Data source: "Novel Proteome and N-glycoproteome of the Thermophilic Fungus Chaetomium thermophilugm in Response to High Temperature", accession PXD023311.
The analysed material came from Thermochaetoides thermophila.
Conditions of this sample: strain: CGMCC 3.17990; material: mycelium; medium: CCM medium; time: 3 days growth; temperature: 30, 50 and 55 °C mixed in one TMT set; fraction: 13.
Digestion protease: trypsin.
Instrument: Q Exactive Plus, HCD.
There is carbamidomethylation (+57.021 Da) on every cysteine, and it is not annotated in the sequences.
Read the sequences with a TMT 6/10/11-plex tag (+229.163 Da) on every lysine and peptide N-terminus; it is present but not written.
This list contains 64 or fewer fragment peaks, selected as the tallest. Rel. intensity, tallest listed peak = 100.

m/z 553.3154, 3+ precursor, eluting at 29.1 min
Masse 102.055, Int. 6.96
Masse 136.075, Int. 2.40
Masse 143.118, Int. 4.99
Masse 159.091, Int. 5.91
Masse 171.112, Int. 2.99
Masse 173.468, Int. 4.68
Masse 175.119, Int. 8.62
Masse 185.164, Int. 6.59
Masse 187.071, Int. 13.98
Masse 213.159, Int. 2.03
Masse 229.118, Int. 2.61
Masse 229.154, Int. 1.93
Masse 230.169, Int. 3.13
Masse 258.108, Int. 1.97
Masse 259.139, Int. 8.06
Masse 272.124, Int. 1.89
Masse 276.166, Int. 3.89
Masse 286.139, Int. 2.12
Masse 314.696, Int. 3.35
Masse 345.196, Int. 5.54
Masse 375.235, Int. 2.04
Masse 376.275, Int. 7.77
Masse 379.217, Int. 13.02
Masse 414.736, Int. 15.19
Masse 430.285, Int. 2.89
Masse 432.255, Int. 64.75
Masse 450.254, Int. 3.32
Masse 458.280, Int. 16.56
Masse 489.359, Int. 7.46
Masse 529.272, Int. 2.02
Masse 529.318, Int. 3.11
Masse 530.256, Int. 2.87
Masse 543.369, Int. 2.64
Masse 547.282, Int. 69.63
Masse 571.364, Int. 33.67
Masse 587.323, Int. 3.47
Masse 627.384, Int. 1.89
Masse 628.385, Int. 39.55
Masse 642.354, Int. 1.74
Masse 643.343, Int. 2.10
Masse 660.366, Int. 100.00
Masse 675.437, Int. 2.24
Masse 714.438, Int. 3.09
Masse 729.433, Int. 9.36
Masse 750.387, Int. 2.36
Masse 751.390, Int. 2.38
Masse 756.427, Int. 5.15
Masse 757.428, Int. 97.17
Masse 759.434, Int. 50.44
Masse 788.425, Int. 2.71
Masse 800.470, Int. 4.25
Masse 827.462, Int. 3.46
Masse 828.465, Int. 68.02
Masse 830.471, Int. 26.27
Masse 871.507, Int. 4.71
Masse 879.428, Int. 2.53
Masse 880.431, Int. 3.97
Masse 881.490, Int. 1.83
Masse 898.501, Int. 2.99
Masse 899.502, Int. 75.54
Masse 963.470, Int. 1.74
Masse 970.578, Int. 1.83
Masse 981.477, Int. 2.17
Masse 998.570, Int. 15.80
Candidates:
#1 DLLGEAAVIDGVTR (very strong, 99%)
Modifications: only the fixed ones; Formula: C69[13C]4H125N18[15N]O24; Share of listed intensity explained: 88%; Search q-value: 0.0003; Protein match: D-2-hydroxyglutarate dehydrogenase, mitochondrial (CTHT_0069840, G0SHF5); Species: Chaetomium thermophilum; Neutral mass: 1656.924 Da; Order not shown by the fragments: none
Fragment matches:
- 102.06: imm. E
- 143.12: int. LG-CO
- 171.11: int. LG
- 175.12: y1
- 185.16: int. VI-CO
- 187.07: int. GE
- 213.16: int. VI
- 229.12: int. ID
- 230.17: whole tag
- 258.11: int. GEA
- 259.14: y2-NH3
- 272.12: int. EAA
- 276.17: y2
- 286.14: int. IDG
- 345.20: b1
- 375.24: y3
- 430.29: a2
- 432.26: y4
- 458.28: b2
- 529.27: y5-H2O
- 530.26: y5-NH3
- 543.37: a3
- 547.28: y5
- 571.36: b3
- 628.39: b4
- 642.35: y6-H2O
- 643.34: y6-NH3
- 660.37: y6
- 729.43: a5
- 757.43: b5
- 759.43: y7
- 800.47: a6
- 828.47: b6
- 830.47: y8
- 871.51: a7
- 881.49: b7-H2O
- 899.50: b7
- 970.58: a8
- 998.57: b8
Likely interfering peptide: VEEYETWLK (3+), giving y1 376.28, y2 489.36, b3 587.32, y3 675.44, b4 750.39, b5 879.43